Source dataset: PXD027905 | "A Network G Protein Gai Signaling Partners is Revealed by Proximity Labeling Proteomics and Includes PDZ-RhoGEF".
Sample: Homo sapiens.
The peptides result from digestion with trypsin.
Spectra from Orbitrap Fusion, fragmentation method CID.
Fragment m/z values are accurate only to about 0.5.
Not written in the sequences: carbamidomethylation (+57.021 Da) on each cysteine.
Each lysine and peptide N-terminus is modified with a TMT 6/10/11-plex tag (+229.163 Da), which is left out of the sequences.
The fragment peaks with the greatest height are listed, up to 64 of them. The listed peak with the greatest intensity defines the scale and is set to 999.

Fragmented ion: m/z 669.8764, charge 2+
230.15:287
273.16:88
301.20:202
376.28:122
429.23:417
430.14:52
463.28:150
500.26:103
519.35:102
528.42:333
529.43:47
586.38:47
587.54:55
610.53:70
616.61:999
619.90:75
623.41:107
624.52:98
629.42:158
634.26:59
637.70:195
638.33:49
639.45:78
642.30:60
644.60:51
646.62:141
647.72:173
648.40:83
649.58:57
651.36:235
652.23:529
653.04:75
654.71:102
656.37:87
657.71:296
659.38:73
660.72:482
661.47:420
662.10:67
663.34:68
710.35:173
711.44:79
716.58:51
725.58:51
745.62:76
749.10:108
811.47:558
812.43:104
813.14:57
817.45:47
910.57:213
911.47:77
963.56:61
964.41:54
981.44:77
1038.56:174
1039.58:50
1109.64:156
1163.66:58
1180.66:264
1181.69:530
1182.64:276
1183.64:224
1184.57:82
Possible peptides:
#1 AQVTSCSK, 0.99
Chemical formula: C50[13C]8H101N13[15N]2O18S | Calculated mass: 1337.7379 Da | Intensity explained: 36% | Cleavages seen: 7 of 7 | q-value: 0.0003 | Observed mass: 1337.738 Da | Stretches of unproven order: none
Interpreted peaks:
230.15:287 (?)
273.16:88 (a1)
301.20:202 (b1)
376.28:122 (y1)
429.23:417 (b2)
430.14:52 (b2 isotope)
463.28:150 (y2)
500.26:103 (a3)
519.35:102 (?)
528.42:333 (b3)
529.43:47 (b3 isotope)
586.38:47 (?)
587.54:55 (?)
610.53:70 (?)
616.61:999 (?)
619.90:75 (?)
623.41:107 (y3)
624.52:98 (?)
629.42:158 (b4)
634.26:59 (?)
637.70:195 (?)
638.33:49 (?)
639.45:78 (?)
642.30:60 (?)
644.60:51 (?)
646.62:141 (?)
647.72:173 (?)
648.40:83 (?)
649.58:57 (?)
651.36:235 (?)
652.23:529 (?)
653.04:75 (?)
654.71:102 (?)
656.37:87 (?)
657.71:296 (?)
659.38:73 (?)
660.72:482 (parent-H2O++)
661.47:420 (?)
662.10:67 (?)
663.34:68 (?)
710.35:173 (y4)
711.44:79 (y4 isotope)
716.58:51 (?)
725.58:51 (?)
745.62:76 (?)
749.10:108 (?)
811.47:558 (y5)
812.43:104 (y5 isotope)
813.14:57 (?)
817.45:47 (?)
910.57:213 (y6)
911.47:77 (y6 isotope)
963.56:61 (b7)
964.41:54 (?)
981.44:77 (?)
1038.56:174 (y7)
1039.58:50 (y7 isotope)
1109.64:156 (?)
1163.66:58 (?)
1180.66:264 (?)
1181.69:530 (?)
1182.64:276 (?)
1183.64:224 (?)
1184.57:82 (?)